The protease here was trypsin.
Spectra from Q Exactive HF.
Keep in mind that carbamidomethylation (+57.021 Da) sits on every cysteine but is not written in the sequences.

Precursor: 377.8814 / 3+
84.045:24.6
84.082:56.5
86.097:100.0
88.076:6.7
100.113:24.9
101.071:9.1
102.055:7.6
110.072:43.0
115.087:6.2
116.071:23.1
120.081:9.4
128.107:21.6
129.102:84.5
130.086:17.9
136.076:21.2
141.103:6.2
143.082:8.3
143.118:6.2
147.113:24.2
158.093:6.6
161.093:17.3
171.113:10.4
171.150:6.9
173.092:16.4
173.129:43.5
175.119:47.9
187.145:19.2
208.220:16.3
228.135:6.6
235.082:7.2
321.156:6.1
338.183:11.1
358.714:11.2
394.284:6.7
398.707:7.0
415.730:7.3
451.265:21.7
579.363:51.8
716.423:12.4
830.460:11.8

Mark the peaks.
y1 (175.119), y2 (338.183), y3 (451.265), y4 (579.363), y5 (716.423), y5++ (358.714), y6 (830.460), y6++ (415.730), y1-NH3 (158.093), y2-NH3 (321.156), a2 (161.093), int IN (228.135), imm K-NH3 (84.082), imm L/I (86.097), imm H (110.072), imm Y (136.076)

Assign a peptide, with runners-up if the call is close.
TSINHKIYR (99%)

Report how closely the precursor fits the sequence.
The calculated value is m/z 377.8805, and the resulting error is +2.4 ppm.

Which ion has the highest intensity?
The annotation at m/z 86.097 is imm L/I, which stands for the immonium ion of leucine or isoleucine.

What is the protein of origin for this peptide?
Large ribosomal subunit protein uL3 (RPL3, P14126), residues 276 to 284.

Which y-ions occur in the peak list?
y1, y2, y3, y4, y5 and y6.